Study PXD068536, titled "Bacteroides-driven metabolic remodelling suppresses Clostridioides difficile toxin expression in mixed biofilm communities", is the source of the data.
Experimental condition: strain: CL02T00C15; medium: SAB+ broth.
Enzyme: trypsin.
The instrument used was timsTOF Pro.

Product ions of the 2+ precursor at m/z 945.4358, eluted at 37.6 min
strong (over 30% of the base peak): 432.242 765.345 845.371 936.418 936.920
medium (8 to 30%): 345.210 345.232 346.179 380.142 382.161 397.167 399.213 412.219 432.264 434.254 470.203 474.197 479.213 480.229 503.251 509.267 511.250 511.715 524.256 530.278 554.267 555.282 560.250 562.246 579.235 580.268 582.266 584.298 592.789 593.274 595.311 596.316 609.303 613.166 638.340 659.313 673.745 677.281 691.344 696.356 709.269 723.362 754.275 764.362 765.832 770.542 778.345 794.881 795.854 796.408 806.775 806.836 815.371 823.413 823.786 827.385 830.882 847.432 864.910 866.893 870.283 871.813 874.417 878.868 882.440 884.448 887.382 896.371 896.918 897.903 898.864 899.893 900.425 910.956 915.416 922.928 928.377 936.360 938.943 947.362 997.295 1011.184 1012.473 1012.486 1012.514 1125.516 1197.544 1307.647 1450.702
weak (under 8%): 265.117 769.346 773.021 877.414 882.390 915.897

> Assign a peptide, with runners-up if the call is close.
VTYDTNANEWTYSPTK - 99%

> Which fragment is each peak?
y3 (345.210), b3-H2O (346.179), int. TYD (380.142), y4 (432.242), b4 (479.213), y9-H2O²⁺ (554.267), b5-H2O (562.246), b5 (580.268), y5 (595.311), b6-NH3 (677.281), y6 (696.356), b7 (765.345), y14²⁺ (845.371), y7 (882.440), y15-NH3²⁺ (887.382), parent-H2O²⁺ (936.418), parent-NH3²⁺ (936.920), y9 (1125.516)

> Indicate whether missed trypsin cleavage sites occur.
Missed cleavages: none.

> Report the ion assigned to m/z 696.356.
That's y6 at m/z 696.356, in other words the last 6 residues (TYSPTK), charge 1+.